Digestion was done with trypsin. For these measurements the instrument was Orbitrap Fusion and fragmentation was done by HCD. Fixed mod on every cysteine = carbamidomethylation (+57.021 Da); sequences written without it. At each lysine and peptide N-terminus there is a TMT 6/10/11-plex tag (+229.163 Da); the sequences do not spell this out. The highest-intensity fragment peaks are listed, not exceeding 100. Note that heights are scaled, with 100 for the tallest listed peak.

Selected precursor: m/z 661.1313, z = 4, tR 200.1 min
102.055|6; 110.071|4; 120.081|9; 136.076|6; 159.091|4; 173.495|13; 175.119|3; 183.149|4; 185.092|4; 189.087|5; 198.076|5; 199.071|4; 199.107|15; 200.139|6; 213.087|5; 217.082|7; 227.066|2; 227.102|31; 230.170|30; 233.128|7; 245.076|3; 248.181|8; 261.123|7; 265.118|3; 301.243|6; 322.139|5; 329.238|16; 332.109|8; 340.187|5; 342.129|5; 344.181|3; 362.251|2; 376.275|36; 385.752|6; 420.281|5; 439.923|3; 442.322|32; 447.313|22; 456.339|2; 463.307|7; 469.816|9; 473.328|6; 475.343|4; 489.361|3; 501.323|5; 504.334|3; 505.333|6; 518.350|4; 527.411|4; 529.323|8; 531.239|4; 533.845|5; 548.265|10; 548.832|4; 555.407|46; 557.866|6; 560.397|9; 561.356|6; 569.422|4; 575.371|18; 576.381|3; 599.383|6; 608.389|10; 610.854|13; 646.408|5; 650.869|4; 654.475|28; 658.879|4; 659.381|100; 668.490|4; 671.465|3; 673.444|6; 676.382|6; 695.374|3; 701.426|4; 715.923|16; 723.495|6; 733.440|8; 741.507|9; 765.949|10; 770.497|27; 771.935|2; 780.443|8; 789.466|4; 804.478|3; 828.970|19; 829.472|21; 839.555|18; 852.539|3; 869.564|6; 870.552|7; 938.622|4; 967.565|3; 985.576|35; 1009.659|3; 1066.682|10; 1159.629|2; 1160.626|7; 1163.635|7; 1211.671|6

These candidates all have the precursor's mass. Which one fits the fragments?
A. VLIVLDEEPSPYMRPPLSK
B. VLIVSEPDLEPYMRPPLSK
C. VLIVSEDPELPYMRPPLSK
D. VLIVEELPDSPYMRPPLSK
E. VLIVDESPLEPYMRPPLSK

C: VLIVSEDPELPYMRPPLSK. Count the b and y ions that match: 14 for A, 17 for B, 20 for C, 14 for D and 17 for E.

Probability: 0.99
Ions assigned: 102.055: imm(E); 136.076: imm(Y); 185.092: int DP-CO; 189.087: int SE-CO; 199.071: int SE-H2O; 199.107: int PE-CO; 213.087: int DP; 217.082: int SE; 227.066: int ED-H2O; 227.102: int PE; 230.170: tag ion; 233.128: int PY-CO; 245.076: int ED; 261.123: int PY; 301.243: a1; 329.238: b1; 332.109: int SED; 340.187: int PEL; 342.129: int EDP; 376.275: y1; 385.752: y5++; 439.923: y9+++; 442.322: b2; 463.307: y2; 527.411: a3; 529.323: y7++; 548.265: int PYMR; 555.407: b3; 610.854: y8++; 650.869: y9-NH3++; 654.475: b4; 659.381: y9++; 673.444: y4; 715.923: y10++; 723.495: b5-H2O; 741.507: b5; 770.497: y5; 771.935: y11-NH3++; 780.443: y11++; 828.970: y12++; 829.472: y12++ 13C; 852.539: b6-H2O; 870.552: b6; 967.565: b7-H2O; 985.576: b7; 1211.671: b9